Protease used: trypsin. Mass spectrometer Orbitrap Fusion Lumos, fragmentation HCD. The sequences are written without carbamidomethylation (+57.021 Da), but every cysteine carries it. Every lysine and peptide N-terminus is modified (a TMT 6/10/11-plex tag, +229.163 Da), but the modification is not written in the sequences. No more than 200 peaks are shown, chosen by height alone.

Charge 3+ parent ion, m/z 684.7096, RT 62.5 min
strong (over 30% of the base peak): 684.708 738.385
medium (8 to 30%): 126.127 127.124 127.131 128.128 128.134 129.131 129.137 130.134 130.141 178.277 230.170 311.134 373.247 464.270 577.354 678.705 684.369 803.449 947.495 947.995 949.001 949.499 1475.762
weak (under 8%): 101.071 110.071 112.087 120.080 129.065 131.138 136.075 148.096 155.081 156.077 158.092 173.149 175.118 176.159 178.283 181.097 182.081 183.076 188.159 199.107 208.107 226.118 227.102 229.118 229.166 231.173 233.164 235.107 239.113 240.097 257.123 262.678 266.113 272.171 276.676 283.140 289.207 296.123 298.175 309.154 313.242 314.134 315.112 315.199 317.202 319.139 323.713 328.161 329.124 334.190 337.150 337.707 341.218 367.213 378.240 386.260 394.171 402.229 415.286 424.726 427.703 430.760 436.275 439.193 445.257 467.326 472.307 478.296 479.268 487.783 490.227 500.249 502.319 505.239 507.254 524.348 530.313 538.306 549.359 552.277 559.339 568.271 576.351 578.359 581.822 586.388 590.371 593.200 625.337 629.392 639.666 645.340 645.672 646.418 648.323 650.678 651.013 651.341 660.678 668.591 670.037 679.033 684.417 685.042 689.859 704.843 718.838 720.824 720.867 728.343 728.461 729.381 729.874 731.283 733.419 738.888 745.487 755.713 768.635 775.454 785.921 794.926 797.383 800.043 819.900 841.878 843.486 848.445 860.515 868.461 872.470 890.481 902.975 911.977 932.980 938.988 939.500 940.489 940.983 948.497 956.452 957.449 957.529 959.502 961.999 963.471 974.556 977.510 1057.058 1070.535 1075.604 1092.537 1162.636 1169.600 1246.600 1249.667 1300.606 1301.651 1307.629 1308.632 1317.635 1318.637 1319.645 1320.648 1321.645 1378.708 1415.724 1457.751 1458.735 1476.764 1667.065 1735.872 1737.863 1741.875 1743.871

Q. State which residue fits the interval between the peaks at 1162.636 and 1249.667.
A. With a residue mass of 87.032, serine (S) matches the gap of 87.031.

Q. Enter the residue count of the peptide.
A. Length: 14 residues.

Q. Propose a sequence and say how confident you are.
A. SFLPESSTNDVNKR
Confidence in the match: 99%

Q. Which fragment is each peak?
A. 175.118: y1, 646.418: y3, 323.713: y3(2+), 745.487: y4, 373.247: y4(2+), 860.515: y5, 430.760: y5(2+), 974.556: y6, 487.783: y6(2+), 1075.604: y7, 538.306: y7(2+), 1162.636: y8, 581.822: y8(2+), 1249.667: y9, 625.337: y9(2+), 1378.708: y10, 689.859: y10(2+), 1475.762: y11, 738.385: y11(2+), 794.926: y12(2+), 868.461: y13(2+), 317.202: b1, 464.270: b2, 577.354: b3, 803.449: b5, 890.481: b6, 977.510: b7, 1307.629: b10, 158.092: y1-NH3, 629.392: y3-NH3, 315.199: y3-NH3(2+), 728.461: y4-NH3, 843.486: y5-NH3, 957.529: y6-NH3, 479.268: y6-NH3(2+), 1457.751: y11-H2O, 1458.735: y11-NH3, 729.381: y11-H2O(2+), 785.921: y12-H2O(2+), 559.339: b3-H2O, 872.470: b6-H2O, 959.502: b7-H2O, 289.207: a1, 436.275: a2, 549.359: a3, 775.454: a5, 678.705: parent-H2O(3+), 684.708: parent(3+), 199.107: int. PE-CO, 227.102: int. PE, 296.123: int. PES-H2O, 314.134: int. PES, 472.307: int. NK, 112.087: imm(R-NH3), 120.080: imm(F), 230.170: tag ion, 126.127: reporter, 127.124: reporter, 127.131: reporter, 128.128: reporter, 128.134: reporter, 129.131: reporter, 129.137: reporter, 130.134: reporter, 130.141: reporter, 131.138: reporter, 231.173: tag ion iso1, 578.359: b3 iso1, 679.033: parent-H2O(3+) iso1, 685.042: parent(3+) iso1, 738.888: y11(2+) iso1, 1308.632: b10 iso1, 1476.764: y11 iso1